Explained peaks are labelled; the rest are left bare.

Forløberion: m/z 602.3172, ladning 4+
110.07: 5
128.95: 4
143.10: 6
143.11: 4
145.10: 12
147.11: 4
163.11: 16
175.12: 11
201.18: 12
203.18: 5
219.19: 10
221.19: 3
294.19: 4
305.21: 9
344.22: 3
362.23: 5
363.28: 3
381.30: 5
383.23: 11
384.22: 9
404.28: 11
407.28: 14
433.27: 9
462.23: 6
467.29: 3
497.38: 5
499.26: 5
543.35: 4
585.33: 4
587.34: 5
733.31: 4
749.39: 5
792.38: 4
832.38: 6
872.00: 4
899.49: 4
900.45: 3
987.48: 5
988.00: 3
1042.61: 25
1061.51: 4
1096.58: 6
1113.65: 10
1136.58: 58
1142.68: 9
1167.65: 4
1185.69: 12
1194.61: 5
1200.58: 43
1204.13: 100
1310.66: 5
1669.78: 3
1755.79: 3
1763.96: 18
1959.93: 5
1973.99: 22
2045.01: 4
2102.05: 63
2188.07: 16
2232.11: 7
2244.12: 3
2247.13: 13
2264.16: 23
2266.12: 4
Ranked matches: none found
Observed mass: 2405.240 Da

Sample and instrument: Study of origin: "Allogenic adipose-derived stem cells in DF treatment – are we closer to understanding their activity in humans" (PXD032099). The specimen is from Homo sapiens. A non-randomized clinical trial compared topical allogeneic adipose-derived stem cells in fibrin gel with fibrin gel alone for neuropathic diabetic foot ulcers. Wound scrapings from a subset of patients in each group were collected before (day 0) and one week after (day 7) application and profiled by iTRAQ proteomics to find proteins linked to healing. Conditions of this sample: material: wound scraping; clinical group: neuropathic diabetic foot ulcer. Peptides were produced with trypsin as the protease. The data come from Q Exactive. These are deconvoluted peaks, so an ion of higher charge, the precursor included, can appear at its 1+ m/z.